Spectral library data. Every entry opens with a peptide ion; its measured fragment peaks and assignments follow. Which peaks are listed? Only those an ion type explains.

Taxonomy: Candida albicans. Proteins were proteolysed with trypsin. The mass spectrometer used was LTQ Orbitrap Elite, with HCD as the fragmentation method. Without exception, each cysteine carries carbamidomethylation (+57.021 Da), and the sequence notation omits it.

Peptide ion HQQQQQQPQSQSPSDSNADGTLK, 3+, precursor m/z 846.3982
> 101.072 24 = imm Q
> 110.072 22 = imm H
> 129.103 26 = y1-H2O
> 130.087 12 = y1-NH3
> 147.113 21 = y1
> 266.126 14 = b2
> 313.153 14 = int PQS
> 418.268 21 = y4
> 441.212 14 = int QPQS
> 522.243 20 = b4
> 528.243 15 = int PQSQS
> 552.769 34 = y11++
> 650.299 27 = b5
> 778.359 34 = b6
> 805.401 16 = y8
> 816.373 20 = y16++
> 889.394 14 = b7-NH3
> 906.420 100 = b7
> 920.433 11 = y9
> 1007.459 16 = y10
> 1104.522 75 = y11
> 1191.554 29 = y12
> 1406.639 19 = y14
ID confidence: very high, 99%

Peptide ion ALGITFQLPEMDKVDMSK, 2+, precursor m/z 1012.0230
> 101.072 22 = imm Q
> 120.082 28 = imm F
> 129.103 26 = y1-H2O
> 143.119 22 = int LG-CO
> 147.114 14 = y1
> 157.135 22 = a2
> 171.114 12 = int LG
> 185.130 29 = b2
> 215.140 11 = int IT
> 221.130 12 = int TF-CO
> 227.105 12 = int PE
> 234.146 15 = y2
> 242.152 62 = b3
> 249.124 10 = int TF
> 254.152 11 = int GIT-H2O
> 272.162 16 = int GIT
> 276.136 15 = int FQ
> 327.241 25 = a4
> 343.201 12 = int DKV
> 355.237 9 = b4
> 365.187 13 = y3
> 377.185 21 = int TFQ
> 456.284 9 = b5
> 473.176 11 = int PEMD
> 480.216 15 = y4
> 490.269 10 = int ITFQ
> 579.282 8 = y5
> 585.350 11 = b6-H2O
> 601.265 14 = int PEMDK
> 700.338 16 = int PEMDKV
> 707.381 17 = y6
> 713.398 8 = b7-H2O
> 731.418 13 = b7
> 953.445 10 = y8
> 1003.505 9 = p-NH3++
> 1161.532 10 = y10-H2O
> 1179.547 100 = y10
> 1292.626 27 = y11
> 1403.659 14 = y12-NH3
> 1420.683 10 = y12
> 1567.738 11 = y13
> 1568.739 12 = y13 isotope
> 1668.805 14 = y14
> 1669.806 18 = y14 isotope
ID confidence: very high, 99%

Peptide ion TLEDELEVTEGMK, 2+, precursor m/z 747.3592
> 102.056 5 = imm E
> 129.103 5 = y1-H2O
> 130.087 3 = y1-NH3
> 147.114 5 = y1
> 187.145 100 = a2
> 197.130 3 = b2-H2O
> 201.125 1 = int VT
> 215.140 32 = b2
> 217.083 2 = int ED-CO
> 227.068 3 = int ED-H2O
> 231.098 2 = int TE
> 243.135 6 = int LE
> 245.078 5 = int ED
> 278.154 2 = y2
> 288.120 3 = int TEG
> 326.174 1 = b3-H2O
> 335.177 9 = y3
> 344.183 3 = b3
> 356.111 4 = int EDE-H2O
> 358.163 4 = int LED
> 374.122 4 = int EDE
> 441.200 3 = b4-H2O
> 446.209 2 = y4-H2O
> 459.210 3 = b4
> 464.220 6 = y4
> 487.206 4 = int LEDE
> 565.268 15 = y5
> 570.244 2 = b5-H2O
> 588.250 1 = b5
> 664.337 11 = y6
> 775.368 2 = y7-H2O
> 793.381 13 = y7
> 906.465 10 = y8
> 1017.494 1 = y9-H2O
> 1035.506 5 = y9
> 1150.536 13 = y10
> 1261.562 4 = y11-H2O
> 1279.581 18 = y11
ID confidence: very high, 99%